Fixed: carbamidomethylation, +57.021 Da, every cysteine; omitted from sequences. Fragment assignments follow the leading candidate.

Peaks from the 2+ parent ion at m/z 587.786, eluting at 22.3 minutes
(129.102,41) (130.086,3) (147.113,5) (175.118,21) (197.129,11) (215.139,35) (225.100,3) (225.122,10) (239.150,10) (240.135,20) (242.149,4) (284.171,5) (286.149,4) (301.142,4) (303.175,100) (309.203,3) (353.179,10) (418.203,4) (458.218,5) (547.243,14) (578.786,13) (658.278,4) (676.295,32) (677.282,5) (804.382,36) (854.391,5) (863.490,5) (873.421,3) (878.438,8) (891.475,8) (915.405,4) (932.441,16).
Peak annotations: 175.118 y1 +R, 303.175 y2 +Q, 418.203 y3 +D, 547.243 y4 +E, 676.295 y5 +E, 804.382 y6 +K, 932.441 y7 +Q, 286.149 y2-17, 658.278 y5-18, 915.405 y7-17, 225.122 b2-18, 353.179 b3-18, 854.391 b7-18, 215.139 a2, 578.786 prec-18^2, 242.149 internal LQ
Matches:
1. ELQKEEDQR, probability 99%
Modified residues: none | Elemental formula: C47H79N15O20 | Calculated monoisotopic mass: 1173.5626 Da | Share of listed intensity explained: 69% | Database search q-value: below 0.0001 | Order not fixed by the main ion series: E1-L2

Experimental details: The biological material was derived from Rattus norvegicus. For digestion, trypsin was used. The spectra were recorded on Q Exactive.